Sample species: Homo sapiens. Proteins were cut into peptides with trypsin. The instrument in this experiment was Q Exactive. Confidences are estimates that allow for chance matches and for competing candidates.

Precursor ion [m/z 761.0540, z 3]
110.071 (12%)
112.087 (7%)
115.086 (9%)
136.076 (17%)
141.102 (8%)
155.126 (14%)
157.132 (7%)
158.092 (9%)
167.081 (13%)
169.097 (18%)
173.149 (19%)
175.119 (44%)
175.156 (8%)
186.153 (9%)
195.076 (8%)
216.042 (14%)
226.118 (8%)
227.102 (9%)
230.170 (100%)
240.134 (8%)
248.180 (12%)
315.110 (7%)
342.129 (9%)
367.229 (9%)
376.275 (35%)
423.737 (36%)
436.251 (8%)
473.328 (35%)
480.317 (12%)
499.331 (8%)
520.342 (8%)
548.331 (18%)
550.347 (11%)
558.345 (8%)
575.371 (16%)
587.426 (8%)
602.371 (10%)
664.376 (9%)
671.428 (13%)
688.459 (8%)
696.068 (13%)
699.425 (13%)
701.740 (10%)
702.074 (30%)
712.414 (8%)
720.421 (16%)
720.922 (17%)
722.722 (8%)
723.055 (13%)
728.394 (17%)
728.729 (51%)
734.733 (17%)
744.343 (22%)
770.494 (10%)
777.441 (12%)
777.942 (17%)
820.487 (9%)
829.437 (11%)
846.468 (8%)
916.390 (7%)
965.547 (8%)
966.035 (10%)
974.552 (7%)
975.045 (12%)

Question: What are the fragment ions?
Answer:
175.119 y1
744.343 y5
916.390 y7
587.426 b1
158.092 y1-NH3
770.494 b3-H3PO4
520.342 b5-H3PO4 2+
720.421 b9-H3PO4 2+
777.441 b10-H3PO4 2+
728.394 parent-H3PO4 3+
112.087 imm R-NH3
136.076 imm Y
216.042 imm Y(ph)
230.170 whole tag
720.922 b9-H3PO4 2+ 13C
777.942 b10-H3PO4 2+ 13C

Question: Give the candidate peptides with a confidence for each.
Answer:
- (tmt)-K(tmt)NS(ph)LRVEGDNIY(ph)VR, very strong, 99%